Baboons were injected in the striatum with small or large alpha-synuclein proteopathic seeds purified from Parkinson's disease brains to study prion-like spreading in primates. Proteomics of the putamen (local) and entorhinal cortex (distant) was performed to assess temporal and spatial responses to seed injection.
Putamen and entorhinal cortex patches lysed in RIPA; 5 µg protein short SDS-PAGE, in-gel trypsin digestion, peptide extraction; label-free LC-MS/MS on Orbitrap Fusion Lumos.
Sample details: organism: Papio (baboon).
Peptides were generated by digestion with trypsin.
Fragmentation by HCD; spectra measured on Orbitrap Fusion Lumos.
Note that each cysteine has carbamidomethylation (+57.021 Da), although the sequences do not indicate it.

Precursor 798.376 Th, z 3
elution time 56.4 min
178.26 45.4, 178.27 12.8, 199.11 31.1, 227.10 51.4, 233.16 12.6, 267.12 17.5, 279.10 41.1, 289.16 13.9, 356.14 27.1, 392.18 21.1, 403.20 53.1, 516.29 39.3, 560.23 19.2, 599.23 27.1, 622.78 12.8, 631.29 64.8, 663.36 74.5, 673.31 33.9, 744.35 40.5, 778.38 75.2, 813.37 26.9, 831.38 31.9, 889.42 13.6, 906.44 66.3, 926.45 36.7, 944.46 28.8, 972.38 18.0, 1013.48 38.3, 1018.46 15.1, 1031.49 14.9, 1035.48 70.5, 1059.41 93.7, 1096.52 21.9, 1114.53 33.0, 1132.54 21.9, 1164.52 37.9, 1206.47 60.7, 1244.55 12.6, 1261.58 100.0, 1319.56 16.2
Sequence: MYGAHLASISTPEEQDFINNR - 0.99
Mods: none | Chemical formula: C103H157N29O35S | Explained intensity: 77% | Cleavages seen: 15 of 20 | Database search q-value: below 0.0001 | Protein match: Brevican core protein (BCAN, A0A096NDK6) | Measured neutral mass: 2392.106 Da | Residues the ladder does not order: M1-H5, N20-R21
Interpreted peaks: 1261.58 (y10), 778.38 (y6), 663.36 (y5), 1035.48 (y8), 906.44 (y7), 631.29 (y10^2+), 403.20 (y3), 227.10 (int(PE)), 744.35 (b7), 516.29 (y4), 1013.48 (b10-18), 1164.52 (y9), 926.45 (b9-18), 673.31 (b6), 1114.53 (b11-18), 831.38 (b8), 199.11 (int(TP)), 944.46 (b9), 599.23 (int(PEEQD)), 356.14 (int(PEE)), 813.37 (b8-18), 1132.54 (b11), 560.23 (b5), 267.12 (a2), 1018.46 (y8-17), 1031.49 (b10), 289.16 (y2), 889.42 (y7-17), 622.78 (y10-17^2+), 1244.55 (y10-17)
Likely also present: YDLFSDDYDTSEK [z=2] - 279.10 (b2), 392.18 (b3), 972.38 (y8), 1059.41 (y9), 1206.47 (y10), 1319.56 (y11)